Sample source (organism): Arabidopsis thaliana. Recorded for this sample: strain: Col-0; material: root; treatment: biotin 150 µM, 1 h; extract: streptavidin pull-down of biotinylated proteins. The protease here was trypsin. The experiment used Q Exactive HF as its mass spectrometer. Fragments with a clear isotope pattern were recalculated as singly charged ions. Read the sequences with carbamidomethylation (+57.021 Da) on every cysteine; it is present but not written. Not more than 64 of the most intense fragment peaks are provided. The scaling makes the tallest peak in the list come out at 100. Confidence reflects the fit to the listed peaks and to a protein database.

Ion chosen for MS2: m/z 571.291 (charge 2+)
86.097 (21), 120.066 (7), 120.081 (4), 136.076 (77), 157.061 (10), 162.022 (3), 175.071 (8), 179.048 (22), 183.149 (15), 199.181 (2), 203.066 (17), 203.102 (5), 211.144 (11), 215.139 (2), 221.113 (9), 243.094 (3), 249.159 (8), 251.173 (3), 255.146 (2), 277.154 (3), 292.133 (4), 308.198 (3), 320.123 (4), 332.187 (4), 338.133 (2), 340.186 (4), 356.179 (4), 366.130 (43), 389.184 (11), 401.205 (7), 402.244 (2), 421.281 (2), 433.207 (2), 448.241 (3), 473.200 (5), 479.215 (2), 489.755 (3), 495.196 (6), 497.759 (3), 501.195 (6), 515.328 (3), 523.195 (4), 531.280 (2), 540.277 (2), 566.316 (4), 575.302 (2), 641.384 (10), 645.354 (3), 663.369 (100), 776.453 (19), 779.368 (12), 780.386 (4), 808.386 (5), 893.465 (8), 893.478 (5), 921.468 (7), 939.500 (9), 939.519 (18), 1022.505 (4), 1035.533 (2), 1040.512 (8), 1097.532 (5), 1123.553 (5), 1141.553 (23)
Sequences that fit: none found
Precursor neutral mass: 1140.567 Da